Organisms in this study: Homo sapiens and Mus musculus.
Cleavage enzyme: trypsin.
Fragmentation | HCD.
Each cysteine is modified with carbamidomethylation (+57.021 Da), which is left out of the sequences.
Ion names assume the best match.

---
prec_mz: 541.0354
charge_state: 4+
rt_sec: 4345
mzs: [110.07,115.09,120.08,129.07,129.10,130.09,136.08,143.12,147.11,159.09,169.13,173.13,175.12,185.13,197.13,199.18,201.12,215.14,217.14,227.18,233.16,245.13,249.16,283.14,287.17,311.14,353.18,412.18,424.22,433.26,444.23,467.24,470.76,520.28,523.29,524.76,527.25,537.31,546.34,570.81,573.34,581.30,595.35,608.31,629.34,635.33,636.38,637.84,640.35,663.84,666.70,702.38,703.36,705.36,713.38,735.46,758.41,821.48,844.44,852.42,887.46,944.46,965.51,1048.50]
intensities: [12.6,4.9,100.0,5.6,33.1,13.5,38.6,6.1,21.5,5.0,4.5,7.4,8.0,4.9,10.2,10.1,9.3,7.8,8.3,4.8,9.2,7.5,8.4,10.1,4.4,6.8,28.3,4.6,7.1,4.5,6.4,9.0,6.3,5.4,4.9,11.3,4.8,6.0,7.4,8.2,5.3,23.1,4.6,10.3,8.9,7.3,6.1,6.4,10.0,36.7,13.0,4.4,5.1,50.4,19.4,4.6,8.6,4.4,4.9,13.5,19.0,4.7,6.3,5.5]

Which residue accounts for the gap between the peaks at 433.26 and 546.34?
The difference is 113.08, which corresponds to leucine or isoleucine (L/I), residue mass 113.08.

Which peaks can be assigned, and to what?
147.11 [y1 +K] | 467.24 [y8^2+] | 1048.50 [y9 +D] | 524.76 [y9^2+] | 581.30 [y10^2+ +I] | 637.84 [y11^2+ +I] | 702.38 [y12^2+ +E] | 666.70 [y17^3+] | 433.26 [b3 +YLR] | 546.34 [b4 +I] | 758.41 [b6 +PD] | 887.46 [b7 +E] | 444.23 [b7^2+] | 129.10 [y1-18] | 130.09 [y1-17] | 201.12 [y2-17] | 629.34 [y11-17^2+] | 249.16 [a2] | 136.08 [immonium Y]

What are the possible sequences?
YLRIPDEIIDMVREEAAK
Probability correct: 0.99
Next best: none